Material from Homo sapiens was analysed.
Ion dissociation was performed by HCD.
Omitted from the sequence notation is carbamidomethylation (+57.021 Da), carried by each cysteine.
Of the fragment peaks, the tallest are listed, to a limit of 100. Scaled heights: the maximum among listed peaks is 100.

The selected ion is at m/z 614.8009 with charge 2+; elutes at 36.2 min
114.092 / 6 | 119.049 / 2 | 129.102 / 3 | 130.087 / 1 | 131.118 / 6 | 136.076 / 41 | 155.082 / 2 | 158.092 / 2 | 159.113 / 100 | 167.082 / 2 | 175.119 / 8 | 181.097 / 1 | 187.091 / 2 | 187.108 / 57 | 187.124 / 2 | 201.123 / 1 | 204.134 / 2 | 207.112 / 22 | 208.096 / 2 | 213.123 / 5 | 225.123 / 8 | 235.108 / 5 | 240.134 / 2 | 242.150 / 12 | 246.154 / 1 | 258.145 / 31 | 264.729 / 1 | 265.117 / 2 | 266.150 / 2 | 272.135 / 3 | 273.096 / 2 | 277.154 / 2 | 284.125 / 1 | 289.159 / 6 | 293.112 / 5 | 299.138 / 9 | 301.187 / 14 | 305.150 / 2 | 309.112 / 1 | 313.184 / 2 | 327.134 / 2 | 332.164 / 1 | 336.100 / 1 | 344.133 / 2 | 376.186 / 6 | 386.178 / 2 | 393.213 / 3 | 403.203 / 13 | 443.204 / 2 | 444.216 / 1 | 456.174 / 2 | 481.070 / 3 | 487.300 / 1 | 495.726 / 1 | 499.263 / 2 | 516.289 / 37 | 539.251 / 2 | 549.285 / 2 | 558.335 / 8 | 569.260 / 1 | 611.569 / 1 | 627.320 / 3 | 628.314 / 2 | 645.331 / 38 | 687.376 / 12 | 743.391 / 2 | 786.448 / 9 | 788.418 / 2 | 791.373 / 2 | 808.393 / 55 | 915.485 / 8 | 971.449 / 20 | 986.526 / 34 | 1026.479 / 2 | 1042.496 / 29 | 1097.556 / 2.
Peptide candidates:
#1 SVAYYELNNR (99%)
Theoretical neutral mass: 1227.5884 Da
Precursor mass error: -0.9 ppm
Explained intensity: 72%
Residues the ladder does not order: S1-V2
Peak assignments: 159.113 [a2], 187.108 [b2], 808.393 [y6], 136.076 [Y immonium], 645.331 [y5], 516.289 [y4], 258.145 [b3], 1042.496 [y8], 207.112 [int(AY-CO)], 971.449 [y7], 403.203 [y3], 299.138 [int(YY-CO)], 175.119 [y1], 289.159 [y2], 293.112 [int(YE)], 235.108 [int(AY)], 272.135 [y2-NH3], 627.320 [y5-H2O], 791.373 [y6-NH3], 386.178 [y3-NH3], 327.134 [int(YY)], 456.174 [int(YYE)], 499.263 [y4-NH3], 240.134 [b3-H2O], 265.117 [int(YE-CO)], 158.092 [y1-NH3], 569.260 [int(YYEL)]